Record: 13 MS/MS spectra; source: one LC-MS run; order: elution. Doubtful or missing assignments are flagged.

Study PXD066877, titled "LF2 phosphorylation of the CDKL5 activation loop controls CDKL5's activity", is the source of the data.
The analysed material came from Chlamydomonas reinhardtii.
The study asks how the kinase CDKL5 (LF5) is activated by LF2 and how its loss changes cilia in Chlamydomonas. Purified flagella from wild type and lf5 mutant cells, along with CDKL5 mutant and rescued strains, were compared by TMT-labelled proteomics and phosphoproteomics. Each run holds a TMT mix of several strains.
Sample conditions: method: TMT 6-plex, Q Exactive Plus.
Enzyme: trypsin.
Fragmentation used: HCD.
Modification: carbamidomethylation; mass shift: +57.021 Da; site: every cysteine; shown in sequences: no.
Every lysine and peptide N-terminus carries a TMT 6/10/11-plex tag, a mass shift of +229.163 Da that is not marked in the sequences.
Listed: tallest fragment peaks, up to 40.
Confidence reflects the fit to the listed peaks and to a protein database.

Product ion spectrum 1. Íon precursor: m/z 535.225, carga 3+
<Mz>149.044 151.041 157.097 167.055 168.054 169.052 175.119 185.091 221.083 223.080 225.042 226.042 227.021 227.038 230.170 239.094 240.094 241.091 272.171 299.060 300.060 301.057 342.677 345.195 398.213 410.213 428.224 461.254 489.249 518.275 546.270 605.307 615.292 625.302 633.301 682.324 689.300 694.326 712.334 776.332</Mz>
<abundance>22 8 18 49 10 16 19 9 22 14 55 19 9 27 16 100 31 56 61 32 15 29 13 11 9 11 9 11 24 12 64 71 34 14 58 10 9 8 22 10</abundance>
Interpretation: DGSGSPSGGM(+15.99)SS(+79.97)PR (85%); else DGSGSPSGGM(+15.99)S(+79.97)SPR (15%)
Peak identities under the best match: 175.119: y(1) | 230.170: cleaved tag | 272.171: y(2) | 345.195: b(1) | 428.224: y(4)-H3PO4 | 461.254: a(3) | 489.249: b(3) | 518.275: a(4) | 546.270: b(4) | 605.307: a(5) | 615.292: b(5)-H2O | 633.301: b(5) | 689.300: y(7)-H3PO4 | 776.332: y(8)-H3PO4

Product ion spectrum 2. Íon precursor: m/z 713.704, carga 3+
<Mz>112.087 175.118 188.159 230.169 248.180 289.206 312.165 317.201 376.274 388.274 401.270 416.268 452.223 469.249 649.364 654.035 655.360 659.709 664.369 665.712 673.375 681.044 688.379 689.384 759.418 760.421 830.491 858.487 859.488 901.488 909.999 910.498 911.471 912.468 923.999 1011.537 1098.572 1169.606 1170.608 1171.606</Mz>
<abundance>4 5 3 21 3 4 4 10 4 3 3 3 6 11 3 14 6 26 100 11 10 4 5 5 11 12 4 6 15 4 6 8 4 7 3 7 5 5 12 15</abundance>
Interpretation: GRPM(+15.99)RPMS(+79.97)AGPTGAAK (30%); else GRPMRPM(+15.99)S(+79.97)AGPTGAAK (25%)
Peak identities under the best match: 112.087: Imm-R-NH3 | 230.169: cleaved tag | 376.274: y(1) | 681.044: precursor-H3PO4+++ | 830.491: y(7)

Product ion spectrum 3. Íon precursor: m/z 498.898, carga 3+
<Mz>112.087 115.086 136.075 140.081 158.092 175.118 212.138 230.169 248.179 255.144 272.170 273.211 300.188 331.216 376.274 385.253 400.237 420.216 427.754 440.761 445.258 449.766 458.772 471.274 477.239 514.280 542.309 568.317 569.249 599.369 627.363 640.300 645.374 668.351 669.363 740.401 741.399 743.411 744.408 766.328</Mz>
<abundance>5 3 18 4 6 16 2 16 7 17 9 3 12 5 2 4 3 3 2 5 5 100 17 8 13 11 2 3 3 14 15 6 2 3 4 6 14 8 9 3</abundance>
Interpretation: TS(+79.97)AAGSAYGGSTR (98%)
Peak identities: 112.087: Imm-R-NH3 | 136.075: Imm-Y | 158.092: y(1)-NH3 | 175.118: y(1) | 230.169: cleaved tag | 331.216: b(1) | 400.237: b(2)-H3PO4 | 420.216: y(4) | 471.274: b(3)-H3PO4 | 477.239: y(5) | 542.309: b(4)-H3PO4 | 569.249: b(3) | 640.300: y(6) | 766.328: b(6)-H2O

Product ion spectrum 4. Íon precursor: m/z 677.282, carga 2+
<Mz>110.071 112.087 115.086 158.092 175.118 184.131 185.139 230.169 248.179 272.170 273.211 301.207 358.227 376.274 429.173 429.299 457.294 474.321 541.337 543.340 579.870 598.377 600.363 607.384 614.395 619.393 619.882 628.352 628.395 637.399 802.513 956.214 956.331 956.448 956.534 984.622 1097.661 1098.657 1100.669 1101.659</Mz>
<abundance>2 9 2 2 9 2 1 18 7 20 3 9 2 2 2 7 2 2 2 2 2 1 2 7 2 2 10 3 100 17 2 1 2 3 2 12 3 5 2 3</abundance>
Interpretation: none found

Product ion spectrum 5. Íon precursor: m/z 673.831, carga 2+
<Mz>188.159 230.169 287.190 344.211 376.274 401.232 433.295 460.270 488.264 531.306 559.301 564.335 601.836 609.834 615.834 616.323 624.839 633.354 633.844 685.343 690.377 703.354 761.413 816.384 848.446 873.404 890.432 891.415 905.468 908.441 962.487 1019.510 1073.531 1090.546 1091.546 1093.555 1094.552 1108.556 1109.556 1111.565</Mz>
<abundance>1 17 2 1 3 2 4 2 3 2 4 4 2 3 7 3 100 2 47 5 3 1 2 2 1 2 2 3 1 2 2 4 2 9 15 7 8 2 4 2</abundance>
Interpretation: GGGSAGS(+79.97)MGK (99%)
Peak identities: 230.169: cleaved tag | 287.190: b(1) | 344.211: b(2) | 376.274: y(1) | 401.232: b(3) | 433.295: y(2) | 460.270: a(4) | 488.264: b(4) | 531.306: a(5) | 559.301: b(5) | 564.335: y(3) | 616.323: b(6) | 624.839: precursor-H3PO4++ | 633.354: y(4)-H3PO4 | 685.343: b(7)-H3PO4 | 690.377: y(5)-H3PO4 | 761.413: y(6)-H3PO4 | 816.384: b(8)-H3PO4 | 848.446: y(7)-H3PO4 | 873.404: b(9)-H3PO4 | 905.468: y(8)-H3PO4 | 962.487: y(9)-H3PO4

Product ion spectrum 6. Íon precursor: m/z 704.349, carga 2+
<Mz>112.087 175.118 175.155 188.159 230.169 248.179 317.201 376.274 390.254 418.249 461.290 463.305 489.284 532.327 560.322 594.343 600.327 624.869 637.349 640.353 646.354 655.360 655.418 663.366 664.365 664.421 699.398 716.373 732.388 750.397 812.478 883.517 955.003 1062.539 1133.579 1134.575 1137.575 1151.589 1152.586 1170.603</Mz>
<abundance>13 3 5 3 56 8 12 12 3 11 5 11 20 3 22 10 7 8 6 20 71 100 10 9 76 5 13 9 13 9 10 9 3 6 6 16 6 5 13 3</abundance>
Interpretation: STAASS(+79.97)MSK (90%); else STAAS(+79.97)SMSK (10%)
Peak identities under the best match: 230.169: cleaved tag | 317.201: b(1) | 376.274: y(1) | 390.254: a(2) | 418.249: b(2) | 461.290: a(3) | 463.305: y(2) | 489.284: b(3) | 532.327: a(4) | 560.322: b(4) | 594.343: y(3) | 655.360: precursor-H3PO4++ | 663.366: y(4)-H3PO4 | 716.373: b(6)-H3PO4 | 750.397: y(5)-H3PO4

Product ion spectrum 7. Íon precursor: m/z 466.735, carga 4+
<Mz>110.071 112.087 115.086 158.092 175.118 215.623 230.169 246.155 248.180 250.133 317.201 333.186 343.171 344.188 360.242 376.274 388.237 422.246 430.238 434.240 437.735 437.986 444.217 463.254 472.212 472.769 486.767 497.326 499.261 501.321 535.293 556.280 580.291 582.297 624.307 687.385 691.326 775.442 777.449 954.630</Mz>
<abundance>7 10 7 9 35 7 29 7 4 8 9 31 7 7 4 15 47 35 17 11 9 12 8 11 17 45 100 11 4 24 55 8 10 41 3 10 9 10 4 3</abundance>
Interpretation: SALADREPPTS(+79.97)PSAR (98%)
Peak identities: 112.087: Imm-R-NH3 | 158.092: y(1)-NH3 | 175.118: y(1) | 215.623: y(4)++ | 230.169: cleaved tag | 246.155: y(2) | 250.133: y(5)-H3PO4++ | 317.201: b(1) | 333.186: y(3) | 343.171: int ADR | 360.242: a(2) | 388.237: b(2) | 422.246: b(6)++ | 430.238: y(4) | 472.212: int ADRE | 486.767: b(7)++ | 499.261: y(5)-H3PO4 | 501.321: b(3) | 535.293: b(8)++ | 687.385: b(5)

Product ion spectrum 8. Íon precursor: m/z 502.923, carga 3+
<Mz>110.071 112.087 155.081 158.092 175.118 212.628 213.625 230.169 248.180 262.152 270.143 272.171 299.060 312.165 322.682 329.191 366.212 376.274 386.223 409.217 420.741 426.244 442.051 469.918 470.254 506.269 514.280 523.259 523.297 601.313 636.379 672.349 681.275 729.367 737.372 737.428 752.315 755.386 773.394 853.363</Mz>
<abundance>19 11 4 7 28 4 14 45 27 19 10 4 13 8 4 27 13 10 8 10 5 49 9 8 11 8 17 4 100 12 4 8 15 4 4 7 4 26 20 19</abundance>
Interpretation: S(+79.97)SQSATLPPPGR (50%); else SS(+79.97)QSATLPPPGR (45%)
Peak identities under the best match: 112.087: Imm-R-NH3 | 155.081: int PG | 158.092: y(1)-NH3 | 175.118: y(1) | 213.625: y(4)++ | 230.169: cleaved tag | 262.152: y(5)++ | 312.165: y(3)-NH3 | 329.191: y(3) | 386.223: b(2)-H3PO4 | 409.217: y(4)-NH3 | 426.244: y(4) | 506.269: y(5)-NH3 | 514.280: b(3)-H3PO4 | 523.297: y(5) | 601.313: b(4)-H3PO4 | 636.379: y(6) | 672.349: b(5)-H3PO4 | 681.275: b(4)-H2O | 737.428: y(7) | 752.315: b(5)-H2O | 773.394: b(6)-H3PO4 | 853.363: b(6)-H2O

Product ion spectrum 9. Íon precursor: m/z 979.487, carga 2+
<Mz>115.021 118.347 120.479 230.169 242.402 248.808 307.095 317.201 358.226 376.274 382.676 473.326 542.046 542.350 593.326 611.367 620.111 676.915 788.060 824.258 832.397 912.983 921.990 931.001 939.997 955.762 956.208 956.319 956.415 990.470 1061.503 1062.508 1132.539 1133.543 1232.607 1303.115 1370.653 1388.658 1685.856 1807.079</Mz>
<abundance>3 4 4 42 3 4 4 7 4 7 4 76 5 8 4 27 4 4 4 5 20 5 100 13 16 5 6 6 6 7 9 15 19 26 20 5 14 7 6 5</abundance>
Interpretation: STGGGGADSAAAVSS(+79.97)PK (95%)
Peak identities: 230.169: cleaved tag | 317.201: b(1) | 376.274: y(1) | 473.326: y(2) | 542.350: y(3)-H3PO4 | 832.397: b(8) | 990.470: b(10) | 1061.503: b(11) | 1132.539: b(12) | 1133.543: b(12) isotope

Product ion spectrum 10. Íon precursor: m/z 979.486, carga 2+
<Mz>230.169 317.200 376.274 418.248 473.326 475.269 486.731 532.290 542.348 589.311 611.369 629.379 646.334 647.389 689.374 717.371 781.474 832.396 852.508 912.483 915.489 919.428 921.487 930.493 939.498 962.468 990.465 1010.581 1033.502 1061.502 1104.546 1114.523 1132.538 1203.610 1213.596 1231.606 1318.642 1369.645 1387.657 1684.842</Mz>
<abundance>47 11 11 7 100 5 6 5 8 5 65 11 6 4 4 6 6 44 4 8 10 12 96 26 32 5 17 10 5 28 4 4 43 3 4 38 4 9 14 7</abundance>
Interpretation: STGGGGADSAAAVSS(+79.97)PK (99%)
Peak identities: 230.169: cleaved tag | 317.200: b(1) | 376.274: y(1) | 418.248: b(2) | 473.326: y(2) | 475.269: b(3) | 532.290: b(4) | 542.348: y(3)-H3PO4 | 589.311: b(5) | 629.379: y(4)-H3PO4 | 646.334: b(6) | 689.374: a(7) | 717.371: b(7) | 832.396: b(8) | 919.428: b(9) | 930.493: precursor-H3PO4++ | 962.468: a(10) | 990.465: b(10) | 1033.502: a(11) | 1061.502: b(11) | 1104.546: a(12) | 1114.523: b(12)-H2O | 1132.538: b(12) | 1203.610: a(13) | 1213.596: b(13)-H2O | 1231.606: b(13) | 1318.642: b(14) | 1369.645: y(12) | 1387.657: b(15)-H3PO4

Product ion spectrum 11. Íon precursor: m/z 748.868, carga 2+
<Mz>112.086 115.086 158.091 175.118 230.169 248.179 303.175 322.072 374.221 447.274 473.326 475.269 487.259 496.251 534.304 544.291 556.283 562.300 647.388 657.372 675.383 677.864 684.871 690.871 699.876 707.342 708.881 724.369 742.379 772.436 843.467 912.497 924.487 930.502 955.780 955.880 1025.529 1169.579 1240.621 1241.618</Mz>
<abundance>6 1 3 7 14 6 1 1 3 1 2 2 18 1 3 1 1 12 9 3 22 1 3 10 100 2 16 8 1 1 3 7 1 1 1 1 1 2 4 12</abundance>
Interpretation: GSTSLPAS(+79.97)PSAGR (95%)
Peak identities: 112.086: Imm-R-NH3 | 158.091: y(1)-NH3 | 175.118: y(1) | 230.169: cleaved tag | 303.175: y(3) | 374.221: b(2) | 447.274: a(3) | 475.269: b(3) | 487.259: y(5) | 534.304: a(4) | 544.291: b(4)-H2O | 556.283: y(6)-H3PO4 | 562.300: b(4) | 647.388: a(5) | 657.372: b(5)-H2O | 675.383: b(5) | 699.876: precursor-H3PO4++ | 724.369: y(8)-H3PO4 | 772.436: b(6) | 843.467: b(7) | 912.497: b(8)-H3PO4 | 924.487: y(10)-H3PO4 | 1025.529: y(11)-H3PO4

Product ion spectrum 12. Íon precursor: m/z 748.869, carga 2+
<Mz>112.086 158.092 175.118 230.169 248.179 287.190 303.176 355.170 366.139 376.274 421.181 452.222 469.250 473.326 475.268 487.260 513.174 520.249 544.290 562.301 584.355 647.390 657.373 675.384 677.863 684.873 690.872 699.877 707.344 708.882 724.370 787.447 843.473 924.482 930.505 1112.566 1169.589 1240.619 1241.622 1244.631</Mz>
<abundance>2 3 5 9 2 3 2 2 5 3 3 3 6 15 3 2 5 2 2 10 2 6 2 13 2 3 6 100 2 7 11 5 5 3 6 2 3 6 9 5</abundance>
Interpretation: GSTSLPASPS(+79.97)AGR (60%); else GSTSLPAS(+79.97)PSAGR (35%)
Peak identities under the best match: 112.086: Imm-R-NH3 | 158.092: y(1)-NH3 | 175.118: y(1) | 230.169: cleaved tag | 287.190: b(1) | 303.176: y(3) | 469.250: y(5)-H3PO4 | 475.268: b(3) | 544.290: b(4)-H2O | 562.301: b(4) | 647.390: a(5) | 657.373: b(5)-H2O | 675.384: b(5) | 699.877: precursor-H3PO4++ | 724.370: y(8)-H3PO4 | 843.473: b(7) | 924.482: y(10)-H3PO4 | 930.505: b(8) | 1112.566: y(12)-H3PO4

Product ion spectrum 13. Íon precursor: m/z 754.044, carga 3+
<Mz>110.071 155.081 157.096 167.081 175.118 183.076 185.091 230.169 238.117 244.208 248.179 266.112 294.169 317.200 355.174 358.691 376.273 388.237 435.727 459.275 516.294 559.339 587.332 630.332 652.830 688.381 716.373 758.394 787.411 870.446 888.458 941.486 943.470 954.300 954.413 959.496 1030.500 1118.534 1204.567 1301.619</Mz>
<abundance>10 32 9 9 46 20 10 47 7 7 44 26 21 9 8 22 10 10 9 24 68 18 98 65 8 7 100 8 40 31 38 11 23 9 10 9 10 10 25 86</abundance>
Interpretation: SAAGAEATAPSSSGQQPWATR (99%)
Peak identities: 157.096: int PS-CO | 167.081: int PS-H2O | 175.118: y(1) | 185.091: int PS | 230.169: cleaved tag | 317.200: b(1) | 355.174: int PWA | 388.237: b(2) | 459.275: b(3) | 516.294: b(4) | 559.339: a(5) | 587.332: b(5) | 630.332: y(5) | 688.381: a(6) | 716.373: b(6) | 758.394: y(6) | 787.411: b(7) | 870.446: b(8)-H2O | 888.458: b(8) | 941.486: b(9)-H2O | 943.470: y(8) | 959.496: b(9) | 1030.500: y(9) | 1204.567: y(11) | 1301.619: y(12)